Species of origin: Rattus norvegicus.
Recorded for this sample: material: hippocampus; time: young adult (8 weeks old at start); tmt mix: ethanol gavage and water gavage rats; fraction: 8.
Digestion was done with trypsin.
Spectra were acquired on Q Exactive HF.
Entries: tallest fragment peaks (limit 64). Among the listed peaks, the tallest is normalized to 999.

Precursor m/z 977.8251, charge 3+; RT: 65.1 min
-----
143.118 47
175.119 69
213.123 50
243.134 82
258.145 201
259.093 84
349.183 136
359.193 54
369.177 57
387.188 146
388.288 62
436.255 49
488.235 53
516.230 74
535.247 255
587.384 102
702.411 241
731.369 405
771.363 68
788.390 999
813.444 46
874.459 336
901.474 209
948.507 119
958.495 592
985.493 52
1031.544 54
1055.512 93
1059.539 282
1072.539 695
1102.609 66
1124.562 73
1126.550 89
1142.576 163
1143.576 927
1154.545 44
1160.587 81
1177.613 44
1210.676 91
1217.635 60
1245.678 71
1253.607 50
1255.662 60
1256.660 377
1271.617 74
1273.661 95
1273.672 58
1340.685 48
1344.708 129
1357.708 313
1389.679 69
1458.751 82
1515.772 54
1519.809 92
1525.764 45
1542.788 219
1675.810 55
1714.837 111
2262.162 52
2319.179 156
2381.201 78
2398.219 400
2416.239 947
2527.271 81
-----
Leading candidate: SGLEEPGK(tmtpro)DGDGQTLANGLGPVGESSR
Confidence: almost certain, 99%
Not ruled out: none close
Calculated mass: 2930.4542 Da
Precursor mass error: -0.3 ppm
Matched intensity: 81%
Measured neutral mass: 2930.453 Da
What each peak is: 175.12 y1, 349.18 y3, 535.25 y5, 731.37 y7, 788.39 y8, 901.47 y9, 958.50 y10, 1072.54 y11, 1143.58 y12, 1256.66 y13, 1357.71 y14, 1542.79 y16, 1714.84 y18, 2262.16 y20, 2319.18 y21, 2416.24 y22, 258.15 b3, 387.19 b4, 516.23 b5, 1102.61 b8, 1217.64 b9, 1389.68 b11, 1675.81 b14, 771.36 y8-NH3, 1055.51 y11-NH3, 1126.55 y12-NH3, 1340.69 y14-NH3, 1525.76 y16-NH3, 2398.22 y22-H2O, 2527.27 y23-H2O, 369.18 b4-H2O, 359.19 a4, 488.24 a5, 243.13 LE internal, 259.09 EE internal, 587.38 PGK(tmtpro) internal, 702.41 PGK(tmtpro)D internal, 874.46 PGK(tmtpro)DGD internal